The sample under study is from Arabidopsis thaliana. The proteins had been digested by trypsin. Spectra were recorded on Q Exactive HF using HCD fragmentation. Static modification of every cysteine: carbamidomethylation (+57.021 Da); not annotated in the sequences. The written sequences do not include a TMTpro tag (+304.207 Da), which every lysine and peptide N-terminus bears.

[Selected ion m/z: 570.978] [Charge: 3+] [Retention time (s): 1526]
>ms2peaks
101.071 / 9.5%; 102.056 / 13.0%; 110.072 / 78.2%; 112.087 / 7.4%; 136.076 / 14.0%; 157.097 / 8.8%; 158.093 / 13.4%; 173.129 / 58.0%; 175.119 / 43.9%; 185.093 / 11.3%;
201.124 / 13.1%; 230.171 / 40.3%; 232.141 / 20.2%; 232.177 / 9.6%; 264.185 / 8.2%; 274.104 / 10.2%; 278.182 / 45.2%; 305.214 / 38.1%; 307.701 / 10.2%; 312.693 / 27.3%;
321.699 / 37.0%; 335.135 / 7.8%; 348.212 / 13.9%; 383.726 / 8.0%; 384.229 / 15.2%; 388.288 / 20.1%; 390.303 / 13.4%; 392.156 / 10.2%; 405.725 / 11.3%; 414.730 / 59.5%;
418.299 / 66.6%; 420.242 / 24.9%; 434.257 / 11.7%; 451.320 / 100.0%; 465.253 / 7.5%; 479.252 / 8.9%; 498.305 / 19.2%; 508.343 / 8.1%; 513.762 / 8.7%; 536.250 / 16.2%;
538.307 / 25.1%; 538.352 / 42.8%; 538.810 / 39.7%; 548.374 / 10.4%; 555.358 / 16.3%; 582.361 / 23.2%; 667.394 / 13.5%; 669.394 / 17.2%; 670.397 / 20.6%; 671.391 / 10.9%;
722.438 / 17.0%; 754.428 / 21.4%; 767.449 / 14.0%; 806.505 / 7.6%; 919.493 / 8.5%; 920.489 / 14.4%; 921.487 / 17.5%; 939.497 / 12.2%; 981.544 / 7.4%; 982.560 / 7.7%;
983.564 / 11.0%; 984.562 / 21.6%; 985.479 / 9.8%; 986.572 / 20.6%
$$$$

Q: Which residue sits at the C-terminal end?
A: Lysine, K.

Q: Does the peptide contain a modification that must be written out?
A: No modifications to list.

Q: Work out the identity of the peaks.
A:
451.320 → y1
538.352 → y2
667.394 → y3
754.428 → y4
418.299 → b1
555.358 → b2
278.182 → b2(2+)
321.699 → b3(2+)
414.730 → b5(2+)
479.252 → b6(2+)
312.693 → b3-H2O(2+)
348.212 → b4-H2O(2+)
405.725 → b5-H2O(2+)
513.762 → b7-H2O(2+)
390.303 → a1
274.104 → int SAD
102.056 → imm E
110.072 → imm H
305.214 → tag ion

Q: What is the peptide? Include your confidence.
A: IHSADESESK
Reliability: almost certain, 99%

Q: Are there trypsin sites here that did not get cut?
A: No, none.